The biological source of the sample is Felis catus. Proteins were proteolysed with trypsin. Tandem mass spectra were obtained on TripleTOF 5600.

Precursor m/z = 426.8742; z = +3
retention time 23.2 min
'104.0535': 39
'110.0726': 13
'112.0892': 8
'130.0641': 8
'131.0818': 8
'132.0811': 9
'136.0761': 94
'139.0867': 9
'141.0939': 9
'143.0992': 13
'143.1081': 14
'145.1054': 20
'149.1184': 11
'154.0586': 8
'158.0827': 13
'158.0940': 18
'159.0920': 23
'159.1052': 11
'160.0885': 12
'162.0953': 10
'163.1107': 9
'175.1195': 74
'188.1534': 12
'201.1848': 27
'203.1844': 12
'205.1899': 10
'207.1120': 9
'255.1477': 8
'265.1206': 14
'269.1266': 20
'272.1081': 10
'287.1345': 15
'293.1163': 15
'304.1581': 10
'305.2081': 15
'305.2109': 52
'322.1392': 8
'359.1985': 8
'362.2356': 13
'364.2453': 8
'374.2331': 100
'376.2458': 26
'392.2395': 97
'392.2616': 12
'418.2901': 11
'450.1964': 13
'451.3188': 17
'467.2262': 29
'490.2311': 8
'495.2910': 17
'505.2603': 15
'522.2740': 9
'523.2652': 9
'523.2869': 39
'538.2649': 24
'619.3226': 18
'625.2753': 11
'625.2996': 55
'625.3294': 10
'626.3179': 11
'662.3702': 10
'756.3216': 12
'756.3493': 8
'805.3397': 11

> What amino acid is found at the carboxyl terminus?
Residue: arginine (R).

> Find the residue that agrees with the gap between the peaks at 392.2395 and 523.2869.
The spacing comes out at 131.0474. That corresponds to methionine (M), residue mass 131.0405.

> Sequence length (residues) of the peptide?
8 residues in total.

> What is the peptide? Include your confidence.
[+304.2054]-SMMSAYER, 0.99

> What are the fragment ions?
104.0535 (imm M), 136.0761 (imm Y), 158.0940 (y1-NH3), 175.1195 (y1), 265.1206 (internal-YE-CO), 287.1345 (y2-NH3), 293.1163 (internal-YE), 304.1581 (y2), 305.2109 (whole tag), 322.1392 (internal-SAY), 364.2453 (a1), 392.2395 (b1), 450.1964 (y3-NH3), 467.2262 (y3), 495.2910 (a2), 523.2869 (b2), 538.2649 (y4), 625.2996 (y5), 756.3216 (y6)

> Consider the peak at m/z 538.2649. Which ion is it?
The peak at m/z 538.2649 belongs to y4, i.e. the last 4 residues (AYER), charge 1+.

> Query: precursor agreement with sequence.
A theoretical m/z of 426.8756 puts the error at -3.4 ppm.